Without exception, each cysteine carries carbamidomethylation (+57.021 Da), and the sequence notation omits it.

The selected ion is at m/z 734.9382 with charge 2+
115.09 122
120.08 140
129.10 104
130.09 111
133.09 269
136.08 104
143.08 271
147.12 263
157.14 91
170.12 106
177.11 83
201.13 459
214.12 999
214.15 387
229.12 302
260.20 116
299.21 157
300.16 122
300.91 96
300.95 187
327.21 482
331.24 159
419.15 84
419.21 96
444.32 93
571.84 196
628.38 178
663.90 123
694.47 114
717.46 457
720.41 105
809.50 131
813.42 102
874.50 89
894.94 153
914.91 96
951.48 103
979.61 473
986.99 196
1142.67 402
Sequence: (carb)-VALYGIDHLIALK
Match confidence: fairly confident
PTMs: carbamylation on the N-terminus
Formula: C69H113N17O18
Calculated mass: 1467.8450 Da
Intensity explained: 64%
Peak labels: a1 at 115.09; y1-H2O at 129.10; y1-NH3 at 130.09; imm Y at 136.08; b1 at 143.08; y1 at 147.12; internal ID-CO at 201.13; b2 at 214.12; internal ID at 229.12; y2 at 260.20; a3 at 299.21; b3 at 327.21; y3 at 331.24; y4 at 444.32; y10++ at 571.84; y11++ at 628.38; y12++ at 663.90; y6 at 694.47; y7 at 809.50; y9 at 979.61; y10 at 1142.67

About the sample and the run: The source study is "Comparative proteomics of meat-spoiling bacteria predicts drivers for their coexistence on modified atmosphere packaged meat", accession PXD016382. Experimental condition: material: bacterial cells; medium: meat simulation medium; time: exponential growth phase. The proteins underwent trypsin digestion. Note that the data were acquired on Q Exactive HF-X with HCD fragmentation.